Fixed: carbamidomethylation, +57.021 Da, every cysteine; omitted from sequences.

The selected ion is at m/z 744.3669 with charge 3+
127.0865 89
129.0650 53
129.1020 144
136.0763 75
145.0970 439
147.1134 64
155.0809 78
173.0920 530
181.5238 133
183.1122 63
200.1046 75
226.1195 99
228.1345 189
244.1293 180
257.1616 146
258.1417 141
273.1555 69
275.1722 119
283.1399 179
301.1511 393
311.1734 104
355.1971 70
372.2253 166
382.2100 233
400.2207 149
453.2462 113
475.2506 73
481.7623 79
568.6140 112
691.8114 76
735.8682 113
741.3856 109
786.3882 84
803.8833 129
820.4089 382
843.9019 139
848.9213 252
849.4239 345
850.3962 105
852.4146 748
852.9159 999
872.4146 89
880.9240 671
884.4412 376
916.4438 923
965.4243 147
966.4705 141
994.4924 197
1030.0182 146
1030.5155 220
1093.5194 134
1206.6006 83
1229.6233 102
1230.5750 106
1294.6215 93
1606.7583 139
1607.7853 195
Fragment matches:
147.11  y1
275.17  y2
475.25  y4
850.40  y7
965.42  y8
1093.52  y9
1206.60  y10
1606.76  y14
803.88  y14^2+
852.41  y15^2+
880.92  y16^2+
916.44  y17^2+
994.49  y19^2+
1030.02  y20^2+
173.09  b2
244.13  b3
301.15  b4
400.22  b5
129.10  y1-H2O
257.16  y2-H2O
258.14  y2-NH3
820.41  y15-CH4SO^2+
843.90  y15-NH3^2+
848.92  y16-CH4SO^2+
872.41  y16-NH3^2+
884.44  y17-CH4SO^2+
155.08  b2-H2O
226.12  b3-H2O
283.14  b4-H2O
382.21  b5-H2O
453.25  b6-H2O
145.10  a2
273.16  a4
372.23  a5
129.07  internal-AG
200.10  internal-AAG
228.13  internal-AGV
849.42  y16-CH4SO^2+ 13C
852.92  y15^2+ 13C
1030.52  y20^2+ 13C
Best match: TAAGVAGPPSESLKDVM[Oxidation]EAEQK
P(correct): 99%
Modifications: oxidation on M17
Chemical formula: C93H155N25O36S
Theoretical neutral mass: 2230.0787 Da
Error: +0.1 ppm
Share of listed intensity explained: 85%
Backbone bonds with an ion: 14 of 21
Taxon: Toxoplasma gondii
Measured neutral mass: 2230.079 Da
Stretches of unproven order: T1-A2, P9-S12, V16-E18, A19-E20

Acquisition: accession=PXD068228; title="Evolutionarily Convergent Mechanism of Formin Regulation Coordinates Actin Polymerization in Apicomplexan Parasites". Sample source (organism): Toxoplasma gondii ME49. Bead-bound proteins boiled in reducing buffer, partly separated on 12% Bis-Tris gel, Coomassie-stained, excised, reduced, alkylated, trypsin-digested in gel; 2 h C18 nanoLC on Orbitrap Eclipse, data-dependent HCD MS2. The sample: strain: ME49; extract: in-gel tryptic digest. Digestion protease: trypsin. Instrument: Orbitrap Eclipse.